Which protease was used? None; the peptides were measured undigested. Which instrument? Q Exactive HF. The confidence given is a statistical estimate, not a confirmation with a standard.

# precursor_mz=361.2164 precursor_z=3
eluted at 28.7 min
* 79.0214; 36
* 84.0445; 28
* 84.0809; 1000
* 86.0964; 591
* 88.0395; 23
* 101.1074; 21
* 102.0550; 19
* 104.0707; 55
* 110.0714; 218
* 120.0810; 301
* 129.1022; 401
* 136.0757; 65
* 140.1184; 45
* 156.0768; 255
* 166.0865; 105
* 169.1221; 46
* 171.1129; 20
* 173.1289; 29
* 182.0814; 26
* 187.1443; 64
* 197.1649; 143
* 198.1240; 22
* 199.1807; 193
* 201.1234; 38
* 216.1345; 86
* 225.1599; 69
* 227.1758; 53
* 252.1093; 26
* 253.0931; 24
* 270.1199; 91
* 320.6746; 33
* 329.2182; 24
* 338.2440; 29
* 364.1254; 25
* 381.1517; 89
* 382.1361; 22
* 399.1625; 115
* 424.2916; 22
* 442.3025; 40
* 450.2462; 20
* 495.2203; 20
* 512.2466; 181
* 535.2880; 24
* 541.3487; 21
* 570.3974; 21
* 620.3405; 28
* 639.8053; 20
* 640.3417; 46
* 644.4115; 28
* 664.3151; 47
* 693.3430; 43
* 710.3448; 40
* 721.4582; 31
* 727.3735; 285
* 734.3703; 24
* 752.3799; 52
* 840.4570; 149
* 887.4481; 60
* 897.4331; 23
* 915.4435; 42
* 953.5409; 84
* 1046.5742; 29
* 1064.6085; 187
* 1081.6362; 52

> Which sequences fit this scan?
KIISKIENH
Match confidence: 99%
Also possible: -

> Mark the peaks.
156.08,y1
270.12,y2
399.16,y3
512.25,y4
640.34,y5
320.67,y5(2+)
727.37,y6
840.46,y7
953.54,y8
442.30,b4
570.40,b5
252.11,y2-H2O
253.09,y2-NH3
381.15,y3-H2O
382.14,y3-NH3
495.22,y4-NH3
710.34,y6-NH3
225.16,b2-NH3
338.24,b3-NH3
424.29,b4-H2O
101.11,a1
1081.64,precursor
173.13,internal IS-CO
198.12,internal SK-H2O
199.18,internal II-CO
201.12,internal IS
216.13,internal SK
227.18,internal II
329.22,internal ISK
84.04,immonium E-H2O
84.08,immonium K-NH3
86.10,immonium L/I
102.06,immonium E
110.07,immonium H

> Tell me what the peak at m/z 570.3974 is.
m/z 570.3974 corresponds to b5, i.e. the first 5 residues (KIISK), charge 1+.